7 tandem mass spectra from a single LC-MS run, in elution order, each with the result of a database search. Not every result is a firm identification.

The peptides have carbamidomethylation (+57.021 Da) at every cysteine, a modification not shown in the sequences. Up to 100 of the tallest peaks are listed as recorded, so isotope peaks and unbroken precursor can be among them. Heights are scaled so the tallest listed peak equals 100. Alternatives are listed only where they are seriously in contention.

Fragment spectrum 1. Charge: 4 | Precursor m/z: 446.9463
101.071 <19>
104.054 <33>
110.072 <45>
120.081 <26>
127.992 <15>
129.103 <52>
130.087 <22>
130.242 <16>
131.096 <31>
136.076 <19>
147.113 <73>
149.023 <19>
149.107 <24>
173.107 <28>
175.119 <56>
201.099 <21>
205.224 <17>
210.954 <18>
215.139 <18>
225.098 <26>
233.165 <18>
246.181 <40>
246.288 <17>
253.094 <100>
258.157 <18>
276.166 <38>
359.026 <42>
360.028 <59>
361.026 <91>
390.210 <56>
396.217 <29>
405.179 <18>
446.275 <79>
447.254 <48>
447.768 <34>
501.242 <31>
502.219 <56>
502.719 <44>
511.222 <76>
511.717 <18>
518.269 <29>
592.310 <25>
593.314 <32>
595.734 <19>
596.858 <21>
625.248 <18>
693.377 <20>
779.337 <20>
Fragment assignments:
y1 +R: 175.119
y2 +T: 276.166
y3 +N: 390.210
y4 +Q: 518.269
b2 +DH: 253.094
b10(2+): 511.222
y2-H2O: 258.157
y4-NH3: 501.242
b10-H2O(2+): 502.219
b12-H2O(2+): 625.248
a2: 225.098
Imm-Q: 101.071
Imm-M: 104.054
Imm-H: 110.072
b10-H2O(2+) isotope: 502.719
Interpretation: DHTVSATHGDMDQNTR - strong, 90%
Modifications: none
Precursor error: +1.0 ppm

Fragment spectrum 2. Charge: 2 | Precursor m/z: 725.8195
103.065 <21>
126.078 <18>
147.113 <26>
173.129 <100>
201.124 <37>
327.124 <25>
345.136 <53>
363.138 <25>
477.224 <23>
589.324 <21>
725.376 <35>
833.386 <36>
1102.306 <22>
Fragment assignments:
y1 +K: 147.113
y5: 589.324
y7 +DE: 833.386
b2 +SI: 201.124
a2: 173.129
Interpretation: SIECQDEAEIEK - strong, 85%
Modifications: only the fixed ones
Precursor error: -3.4 ppm
From protein: Uncharacterized protein (LOC112295357, A0A2K1IZW7)

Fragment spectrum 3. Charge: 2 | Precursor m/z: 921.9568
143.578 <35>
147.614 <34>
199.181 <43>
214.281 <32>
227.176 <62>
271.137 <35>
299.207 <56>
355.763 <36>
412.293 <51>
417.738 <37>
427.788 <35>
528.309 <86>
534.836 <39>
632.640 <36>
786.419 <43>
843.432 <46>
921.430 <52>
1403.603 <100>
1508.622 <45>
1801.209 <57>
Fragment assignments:
y6: 528.309
y9 +GEE: 843.432
y15: 1403.603
b2 +IL: 227.176
a2: 199.181
internal GGVG: 271.137
Interpretation: ILGGVGGQSCAGEEGPAGVK - weak, 60%

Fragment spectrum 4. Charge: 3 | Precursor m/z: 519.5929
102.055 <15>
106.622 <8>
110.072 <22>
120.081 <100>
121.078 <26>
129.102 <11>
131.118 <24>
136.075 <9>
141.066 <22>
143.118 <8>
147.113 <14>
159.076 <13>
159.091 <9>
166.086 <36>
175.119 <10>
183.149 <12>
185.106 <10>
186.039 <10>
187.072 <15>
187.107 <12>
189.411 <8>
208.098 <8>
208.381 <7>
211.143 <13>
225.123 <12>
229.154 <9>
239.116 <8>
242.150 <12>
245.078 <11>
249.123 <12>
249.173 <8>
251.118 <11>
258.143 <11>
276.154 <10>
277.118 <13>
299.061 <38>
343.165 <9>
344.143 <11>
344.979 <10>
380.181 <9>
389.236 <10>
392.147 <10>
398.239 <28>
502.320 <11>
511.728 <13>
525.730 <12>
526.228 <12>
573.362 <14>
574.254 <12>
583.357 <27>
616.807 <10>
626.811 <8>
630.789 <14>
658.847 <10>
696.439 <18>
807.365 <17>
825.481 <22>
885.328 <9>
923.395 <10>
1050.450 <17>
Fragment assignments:
y1 +K: 147.113
y2 +E: 276.154
y3 +L: 389.236
y4 +L: 502.320
y5 +A: 573.362
b2 +AD: 187.072
b8: 885.328
y1-H2O: 129.102
y2-H2O: 258.143
a2: 159.076
Imm-E: 102.055
Imm-H: 110.072
Interpretation: ADMTHEEAVALLEK - strong, 90%
Modifications: none
Precursor error: +1.1 ppm
From protein: Proteasome subunit beta (LOC112295084, A9RDU9)
Likely also present: LQFEDVELGKPGPK [z=3] - b2 242.150, y4 398.239, y6 583.357, y7 696.439, y8 825.481

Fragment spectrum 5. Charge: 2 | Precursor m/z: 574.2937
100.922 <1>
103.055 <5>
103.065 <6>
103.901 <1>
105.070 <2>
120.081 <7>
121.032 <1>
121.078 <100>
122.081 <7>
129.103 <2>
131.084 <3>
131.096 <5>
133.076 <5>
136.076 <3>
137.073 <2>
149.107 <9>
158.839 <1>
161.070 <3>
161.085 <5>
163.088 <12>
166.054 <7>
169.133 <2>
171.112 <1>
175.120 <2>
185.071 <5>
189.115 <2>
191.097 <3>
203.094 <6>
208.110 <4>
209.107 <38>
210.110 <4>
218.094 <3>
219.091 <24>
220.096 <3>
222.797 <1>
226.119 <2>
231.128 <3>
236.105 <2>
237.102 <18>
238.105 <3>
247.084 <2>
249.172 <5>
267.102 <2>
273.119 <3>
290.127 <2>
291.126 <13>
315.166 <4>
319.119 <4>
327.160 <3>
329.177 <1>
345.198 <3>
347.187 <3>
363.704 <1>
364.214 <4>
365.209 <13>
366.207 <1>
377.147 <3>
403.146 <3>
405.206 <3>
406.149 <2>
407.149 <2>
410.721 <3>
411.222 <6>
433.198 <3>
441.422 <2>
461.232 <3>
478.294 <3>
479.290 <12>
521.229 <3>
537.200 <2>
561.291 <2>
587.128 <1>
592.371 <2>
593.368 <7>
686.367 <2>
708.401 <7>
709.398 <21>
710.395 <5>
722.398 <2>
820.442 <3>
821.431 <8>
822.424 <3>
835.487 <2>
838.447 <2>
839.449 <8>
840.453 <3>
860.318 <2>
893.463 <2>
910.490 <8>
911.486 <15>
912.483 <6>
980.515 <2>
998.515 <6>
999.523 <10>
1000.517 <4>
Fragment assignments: nothing assigned
Interpretation: unknown

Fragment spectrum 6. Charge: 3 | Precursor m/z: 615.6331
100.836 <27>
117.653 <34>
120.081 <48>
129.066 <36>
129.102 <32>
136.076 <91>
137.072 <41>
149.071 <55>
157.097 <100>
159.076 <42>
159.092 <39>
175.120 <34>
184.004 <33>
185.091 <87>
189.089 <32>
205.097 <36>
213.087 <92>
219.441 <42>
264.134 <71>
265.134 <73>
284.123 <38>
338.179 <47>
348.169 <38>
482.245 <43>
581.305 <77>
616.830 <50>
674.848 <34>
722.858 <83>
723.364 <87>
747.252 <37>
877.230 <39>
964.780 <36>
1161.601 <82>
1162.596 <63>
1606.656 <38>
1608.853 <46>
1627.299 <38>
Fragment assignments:
y1 +R: 175.120
y2 +Y: 338.179
y9: 1161.601
y9(2+): 581.305
y12(2+) +PDA: 722.858
a2: 189.089
internal PDA: 284.123
Imm-F: 120.081
Imm-Y: 136.076
y12(2+) isotope: 723.364
y9 isotope: 1162.596
Interpretation: ESPSPDAPELFSHIYR - moderate, 80%

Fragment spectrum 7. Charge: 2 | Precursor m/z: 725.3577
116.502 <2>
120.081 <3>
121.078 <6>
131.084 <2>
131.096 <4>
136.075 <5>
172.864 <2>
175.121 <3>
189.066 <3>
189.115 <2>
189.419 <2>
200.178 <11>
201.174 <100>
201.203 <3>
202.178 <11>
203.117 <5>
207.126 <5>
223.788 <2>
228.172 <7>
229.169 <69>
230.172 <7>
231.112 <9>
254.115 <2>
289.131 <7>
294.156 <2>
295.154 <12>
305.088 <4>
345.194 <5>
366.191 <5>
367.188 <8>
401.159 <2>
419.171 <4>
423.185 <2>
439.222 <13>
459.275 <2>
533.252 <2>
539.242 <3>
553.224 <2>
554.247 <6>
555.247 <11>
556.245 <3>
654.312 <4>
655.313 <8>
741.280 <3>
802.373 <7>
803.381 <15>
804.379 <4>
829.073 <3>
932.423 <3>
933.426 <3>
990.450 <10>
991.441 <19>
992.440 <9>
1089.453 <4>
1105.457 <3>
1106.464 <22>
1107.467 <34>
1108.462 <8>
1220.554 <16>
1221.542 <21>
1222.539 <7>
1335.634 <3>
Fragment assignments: nothing assigned
Interpretation: unassigned

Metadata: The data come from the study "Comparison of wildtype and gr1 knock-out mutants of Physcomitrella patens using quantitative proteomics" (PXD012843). Source organism: Physcomitrium patens. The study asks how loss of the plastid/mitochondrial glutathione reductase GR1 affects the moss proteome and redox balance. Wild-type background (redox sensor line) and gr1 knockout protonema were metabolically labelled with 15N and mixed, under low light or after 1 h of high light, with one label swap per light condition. Recorded for this sample: material: protonema; treatment: high light; time: 1 h; mixed genotypes: wild type background (plastid roGFP2 sensor line) and gr1 knockout. Cleaved with trypsin. The spectra come from Q Exactive, and fragmentation was by HCD.